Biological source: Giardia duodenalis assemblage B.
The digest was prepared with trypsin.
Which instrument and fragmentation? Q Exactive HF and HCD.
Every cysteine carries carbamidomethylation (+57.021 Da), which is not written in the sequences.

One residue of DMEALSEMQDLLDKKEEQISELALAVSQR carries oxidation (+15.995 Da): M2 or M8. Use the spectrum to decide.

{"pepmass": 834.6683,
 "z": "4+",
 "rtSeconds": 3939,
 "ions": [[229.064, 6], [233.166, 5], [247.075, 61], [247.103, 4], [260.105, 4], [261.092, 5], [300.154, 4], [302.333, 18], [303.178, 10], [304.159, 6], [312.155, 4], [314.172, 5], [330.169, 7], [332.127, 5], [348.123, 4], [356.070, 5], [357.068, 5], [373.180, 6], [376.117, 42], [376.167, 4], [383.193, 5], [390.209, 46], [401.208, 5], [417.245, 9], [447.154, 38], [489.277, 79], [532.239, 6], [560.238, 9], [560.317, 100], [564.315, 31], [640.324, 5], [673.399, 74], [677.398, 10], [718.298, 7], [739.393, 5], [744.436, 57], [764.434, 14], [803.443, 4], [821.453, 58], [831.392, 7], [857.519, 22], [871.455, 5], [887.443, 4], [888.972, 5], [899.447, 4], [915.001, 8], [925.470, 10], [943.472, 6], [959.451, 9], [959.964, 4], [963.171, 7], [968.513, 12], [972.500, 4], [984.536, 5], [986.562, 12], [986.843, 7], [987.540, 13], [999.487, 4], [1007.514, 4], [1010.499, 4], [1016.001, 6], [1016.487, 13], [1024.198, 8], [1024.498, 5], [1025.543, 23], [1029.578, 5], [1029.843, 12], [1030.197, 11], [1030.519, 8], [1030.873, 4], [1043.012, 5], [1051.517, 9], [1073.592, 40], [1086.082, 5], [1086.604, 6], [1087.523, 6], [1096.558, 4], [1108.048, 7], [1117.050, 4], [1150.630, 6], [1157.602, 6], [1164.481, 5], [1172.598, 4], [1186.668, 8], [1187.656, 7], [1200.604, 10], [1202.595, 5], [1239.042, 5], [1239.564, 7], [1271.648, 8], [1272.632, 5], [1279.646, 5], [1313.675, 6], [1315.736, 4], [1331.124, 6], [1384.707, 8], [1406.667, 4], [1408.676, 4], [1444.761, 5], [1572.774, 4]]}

Placement on M8 fits b2 at 247.075, b3 at 376.117 and b4 at 447.154; placement on M2 does not. With the modification at M8, the peptide reads DMEALSEM(ox)QDLLDKKEEQISELALAVSQR.

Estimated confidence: firm
Fragment ions:
ion	m/z
b2-H2O	229.064
b2	247.075
int(ME)	261.092
y2	303.178
int(LSE-H2O)	312.155
int(EAL)	314.172
int(LSE)	330.169
int(MEA)	332.127
a3	348.123
y3-NH3	373.180
b3	376.117
y3	390.209
b4	447.154
y4	489.277
b5	560.238
y5	560.317
y6	673.399
y7	744.436
y8	857.519
y16²⁺	915.001
y9	986.562
y27³⁺	1030.519
y10	1073.592
y11	1186.668
Looks chimeric with: LADNCSGLQGFLIFHSFGGGTGAGFGSLFLER, charge 4, m/z 833.91; its peaks: b3 300.154, y2 304.159, y3 417.245, y4 564.315, y5 677.398, y6 764.434, y7 821.453, y8 968.513, y9 1025.543, y16 1572.774